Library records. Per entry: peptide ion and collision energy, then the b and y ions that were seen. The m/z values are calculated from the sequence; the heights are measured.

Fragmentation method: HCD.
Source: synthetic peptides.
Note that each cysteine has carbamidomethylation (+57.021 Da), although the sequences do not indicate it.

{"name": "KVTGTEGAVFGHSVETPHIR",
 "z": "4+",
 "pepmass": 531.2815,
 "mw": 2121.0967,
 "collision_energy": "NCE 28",
 "data": [[175.119,18,"y(1)"],[228.171,12,"b(2)"],[261.661,30,"y(4)++"],[288.203,22,"y(2)"],[312.185,20,"y(5)++"],[337.179,7,"b(7)++"],[359.193,12,"y(9)+++"],[372.698,9,"b(8)++"],[422.232,10,"b(9)++"],[425.262,8,"y(3)"],[427.223,25,"y(11)+++"],[460.246,25,"y(12)+++"],[495.766,12,"b(10)++"],[502.932,19,"y(14)+++"],[522.315,33,"y(4)"],[538.286,36,"y(9)++"],[566.797,43,"y(10)++"],[612.308,18,"b(18)+++"],[632.318,58,"y(18)+++"],[636.323,17,"b(13)++"],[640.331,100,"y(11)++"],[665.341,89,"y(19)+++"],[673.352,28,"b(7)"],[689.865,45,"y(12)++"],[725.383,16,"y(13)++"],[744.389,50,"b(8)"],[750.378,26,"b(15)++"],[752.405,14,"y(6)"],[753.894,43,"y(14)++"],[818.416,16,"y(15)++"],[843.457,22,"b(9)"],[897.450,19,"y(17)++"]]}

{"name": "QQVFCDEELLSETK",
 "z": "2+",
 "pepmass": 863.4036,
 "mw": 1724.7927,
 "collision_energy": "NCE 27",
 "data": [[147.113,8,"y(1)"],[248.160,31,"y(2)"],[257.124,53,"b(2)"],[356.193,29,"b(3)"],[377.203,13,"y(3)"],[464.235,64,"y(4)"],[503.261,9,"b(4)"],[577.319,31,"y(5)"],[612.277,10,"y(10)++"],[685.811,28,"y(11)++"],[690.403,21,"y(6)"],[735.345,5,"y(12)++"],[778.319,1,"b(6)"],[799.374,3,"y(13)++"],[819.446,16,"y(7)"],[948.488,23,"y(8)"],[1036.404,2,"b(8)"],[1063.515,56,"y(9)"],[1149.488,3,"b(9)"],[1223.546,88,"y(10)"],[1262.572,3,"b(10)"],[1370.614,100,"y(11)"],[1469.683,55,"y(12)"],[1597.741,1,"y(13)"]]}

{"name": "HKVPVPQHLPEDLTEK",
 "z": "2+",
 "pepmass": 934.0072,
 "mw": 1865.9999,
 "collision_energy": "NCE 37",
 "data": [[147.113,12,"y(1)"],[266.161,100,"b(2)"],[276.155,10,"y(2)"],[365.230,63,"b(3)"],[377.203,19,"y(3)"],[462.282,6,"b(4)"],[490.287,16,"y(4)"],[561.351,11,"b(5)"],[605.309,11,"y(10)++"],[605.314,11,"y(5)"],[831.409,89,"y(7)"],[944.494,17,"y(8)"],[1036.605,6,"b(9)"],[1081.552,15,"y(9)"],[1306.664,27,"y(11)"],[1502.785,22,"y(13)"]]}

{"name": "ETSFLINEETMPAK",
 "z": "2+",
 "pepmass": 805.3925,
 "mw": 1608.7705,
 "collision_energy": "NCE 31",
 "data": [[147.113,16,"y(1)"],[218.150,8,"y(2)"],[231.098,11,"b(2)"],[315.203,100,"y(3)"],[318.130,10,"b(3)"],[446.243,18,"y(4)"],[465.198,8,"b(4)"],[547.291,16,"y(5)"],[578.282,9,"b(5)"],[676.333,14,"y(6)"],[691.366,2,"b(6)"],[805.376,45,"y(7)"],[919.419,85,"y(8)"],[934.452,2,"b(8)"],[1032.503,81,"y(9)"],[1145.587,37,"y(10)"],[1292.656,10,"y(11)"],[1379.688,12,"y(12)"]]}

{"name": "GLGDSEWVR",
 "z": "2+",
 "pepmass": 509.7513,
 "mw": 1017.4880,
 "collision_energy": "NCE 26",
 "data": [[171.113,22,"b(2)"],[175.119,5,"y(1)"],[228.134,5,"b(3)"],[274.187,4,"y(2)"],[338.674,1,"y(5)++"],[343.161,4,"b(4)"],[396.188,1,"y(6)++"],[424.698,1,"y(7)++"],[430.193,1,"b(5)"],[460.267,9,"y(3)"],[481.241,3,"y(8)++"],[559.236,1,"b(6)"],[589.309,6,"y(4)"],[676.341,21,"y(5)"],[745.315,1,"b(7)"],[791.368,11,"y(6)"],[844.384,1,"b(8)"],[848.390,100,"y(7)"]]}

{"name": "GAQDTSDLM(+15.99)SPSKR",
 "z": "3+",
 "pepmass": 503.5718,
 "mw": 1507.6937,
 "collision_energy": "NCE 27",
 "data": [[129.066,36,"b(2)"],[175.119,10,"y(1)"],[257.124,10,"b(3)"],[361.187,5,"y(6)++"],[417.729,16,"y(7)++"],[475.242,13,"y(8)++"],[518.758,56,"y(9)++"],[569.282,58,"y(10)++"],[574.331,21,"y(5)"],[626.796,100,"y(11)++"],[690.825,42,"y(12)++"]]}

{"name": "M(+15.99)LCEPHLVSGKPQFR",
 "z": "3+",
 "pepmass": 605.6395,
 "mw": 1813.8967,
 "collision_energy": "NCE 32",
 "data": [[175.119,32,"y(1)"],[261.127,12,"b(2)"],[274.153,10,"y(4)++"],[392.659,10,"b(6)++"],[410.227,23,"y(7)++"],[421.157,7,"b(3)"],[449.202,7,"b(7)++"],[547.299,95,"y(4)"],[584.833,21,"y(10)++"],[633.359,100,"y(11)++"],[732.415,27,"y(6)"],[777.896,88,"y(13)++"],[819.447,93,"y(7)"],[834.438,27,"y(14)++"],[918.516,84,"y(8)"],[1031.600,36,"y(9)"]]}

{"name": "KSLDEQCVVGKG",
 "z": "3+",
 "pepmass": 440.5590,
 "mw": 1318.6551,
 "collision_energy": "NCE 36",
 "data": [[204.134,42,"y(2)"],[216.134,6,"b(2)"],[230.150,5,"y(5)++"],[261.156,100,"y(3)"],[287.148,5,"b(5)++"],[310.165,6,"y(6)++"],[329.218,18,"b(3)"],[360.224,80,"y(4)"],[444.245,45,"b(4)"],[459.293,24,"y(5)"],[573.288,23,"b(5)"],[619.323,13,"y(6)"],[701.346,23,"b(6)"],[861.377,6,"b(7)"]]}

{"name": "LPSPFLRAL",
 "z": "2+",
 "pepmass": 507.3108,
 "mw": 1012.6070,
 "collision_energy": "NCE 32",
 "data": [[132.102,6,"y(1)"],[211.144,18,"b(2)"],[298.176,9,"b(3)"],[358.726,69,"y(6)++"],[402.242,8,"y(7)++"],[441.763,2,"b(8)++"],[450.769,26,"y(8)++"],[472.324,16,"y(4)"],[619.393,22,"y(5)"],[716.445,100,"y(6)"],[803.477,71,"y(7)"],[900.530,28,"y(8)"]]}

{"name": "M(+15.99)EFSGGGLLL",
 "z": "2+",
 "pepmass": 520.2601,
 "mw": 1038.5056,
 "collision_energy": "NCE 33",
 "data": [[132.102,100,"y(1)"],[245.186,80,"y(2)"],[277.085,58,"b(2)"],[424.154,48,"b(3)"],[682.250,98,"b(7)"],[795.334,62,"b(8)"]]}